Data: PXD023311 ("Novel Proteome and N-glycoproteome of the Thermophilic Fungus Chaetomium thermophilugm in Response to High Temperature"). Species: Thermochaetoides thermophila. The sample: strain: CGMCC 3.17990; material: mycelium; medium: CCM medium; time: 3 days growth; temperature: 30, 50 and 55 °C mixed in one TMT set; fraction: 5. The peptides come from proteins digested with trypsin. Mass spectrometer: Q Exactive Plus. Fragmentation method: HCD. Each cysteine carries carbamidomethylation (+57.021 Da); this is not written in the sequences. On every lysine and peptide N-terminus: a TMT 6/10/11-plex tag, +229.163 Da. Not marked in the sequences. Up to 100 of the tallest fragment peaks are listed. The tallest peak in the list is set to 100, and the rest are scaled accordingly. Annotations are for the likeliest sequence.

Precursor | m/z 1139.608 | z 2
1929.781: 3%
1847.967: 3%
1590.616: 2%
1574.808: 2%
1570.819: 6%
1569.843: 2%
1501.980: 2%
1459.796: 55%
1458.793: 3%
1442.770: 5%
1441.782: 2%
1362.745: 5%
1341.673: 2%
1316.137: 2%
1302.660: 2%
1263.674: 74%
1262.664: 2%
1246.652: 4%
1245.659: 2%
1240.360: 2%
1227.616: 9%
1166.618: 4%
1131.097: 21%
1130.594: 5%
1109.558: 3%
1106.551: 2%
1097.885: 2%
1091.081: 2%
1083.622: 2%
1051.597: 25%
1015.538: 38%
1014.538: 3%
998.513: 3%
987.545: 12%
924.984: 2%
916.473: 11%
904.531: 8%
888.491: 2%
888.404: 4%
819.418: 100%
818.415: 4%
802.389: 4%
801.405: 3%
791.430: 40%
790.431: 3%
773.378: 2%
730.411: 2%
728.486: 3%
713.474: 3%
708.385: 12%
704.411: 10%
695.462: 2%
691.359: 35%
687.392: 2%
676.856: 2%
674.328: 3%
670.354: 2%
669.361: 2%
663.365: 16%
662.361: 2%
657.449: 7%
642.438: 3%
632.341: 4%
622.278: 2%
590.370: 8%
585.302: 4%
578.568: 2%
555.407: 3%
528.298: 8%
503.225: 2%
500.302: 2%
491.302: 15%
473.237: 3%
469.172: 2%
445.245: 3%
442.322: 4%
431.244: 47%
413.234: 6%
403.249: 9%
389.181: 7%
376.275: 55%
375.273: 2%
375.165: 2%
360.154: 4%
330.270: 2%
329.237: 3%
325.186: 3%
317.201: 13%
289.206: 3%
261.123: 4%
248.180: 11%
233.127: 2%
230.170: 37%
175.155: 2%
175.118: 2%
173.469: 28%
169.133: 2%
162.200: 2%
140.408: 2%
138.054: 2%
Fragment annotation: 376.28: y1 +K, 491.30: y2 +D, 590.37: y3 +V, 704.41: y4 +N, 904.53: y6 +LS, 1051.60: y7 +F, 1166.62: y8 +D, 1263.67: y9 +P, 632.34: y9++, 1362.75: y10 +V, 1459.80: y11 +P, 1847.97: y14 +PYQ, 317.20: b1 +S, 431.24: b2 +N, 528.30: b3 +P, 691.36: b4 +Y, 819.42: b5 +Q, 916.47: b6 +P, 1015.54: b7 +V, 1227.62: b9 +PD, 1574.81: b12 +FLS, 687.39: y4-NH3, 1245.66: y9-H2O, 1246.65: y9-NH3, 1441.78: y11-H2O, 1442.77: y11-NH3, 1569.84: y12-H2O, 1570.82: y12-NH3, 413.23: b2-H2O, 674.33: b4-NH3, 801.41: b5-H2O, 802.39: b5-NH3, 998.51: b7-NH3, 289.21: a1, 403.25: a2, 500.30: a3, 663.37: a4, 987.55: a7, 1130.59: prec-H2O++, 1131.10: prec-NH3++, 233.13: int PY-CO, 261.12: int PY, 325.19: int QPV, 360.15: int PDF, 375.17: int NPY, 389.18: int PYQ, 473.24: int PDFL, 503.23: int NPYQ, 585.30: int PYQPV, 669.36: int PVPDFL, 230.17: whole tag
Candidate: SNPYQPVPDFLSNVDK
Match confidence: 99%
Modified residues: only the fixed ones | Elemental formula: C98[13C]8H162N22[15N]2O31 | Calculated monoisotopic mass: 2277.2047 Da | Explained intensity: 78% | Bond coverage: 14 of 15 | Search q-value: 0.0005